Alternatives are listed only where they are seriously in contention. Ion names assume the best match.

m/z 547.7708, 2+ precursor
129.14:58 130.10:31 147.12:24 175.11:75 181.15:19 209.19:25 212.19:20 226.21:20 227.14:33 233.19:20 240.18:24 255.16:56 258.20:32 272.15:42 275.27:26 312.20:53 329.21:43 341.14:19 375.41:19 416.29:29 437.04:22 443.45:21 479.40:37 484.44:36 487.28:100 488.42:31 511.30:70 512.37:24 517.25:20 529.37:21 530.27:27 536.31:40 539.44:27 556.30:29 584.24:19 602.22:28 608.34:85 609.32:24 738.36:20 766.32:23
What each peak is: {"y1": 175.11, "a2": 181.15, "b2": 209.19, "y3": 329.21, "y4": 416.29, "y5": 487.28, "y5 iso1": 488.42, "y6": 602.22, "b5": 608.34, "b5 iso1": 609.32, "a7": 738.36, "b7": 766.32}
Peptide: [-17.0265]-QPQRDASPGR
Confidence in the match: confident
Other possibilities: none in contention
Modifications: ammonia loss on the N-terminus; Formula: C44H71N17O16; Calculated mass: 1093.5265 Da; Mass error: +0.5 ppm; Share of listed intensity explained: 37%; Protein match: Synapsin-1 (Syn1, O88935); Species: Mus musculus; Measured neutral mass: 1093.527 Da

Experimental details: Sample origin: Mus musculus. The sample: material: spinal cord lysate; extract: SDS-PAGE gel slice, in-gel trypsin digest. Spectrometer: Orbitrap Fusion Lumos. Fragment tolerance: 0.5 m/z.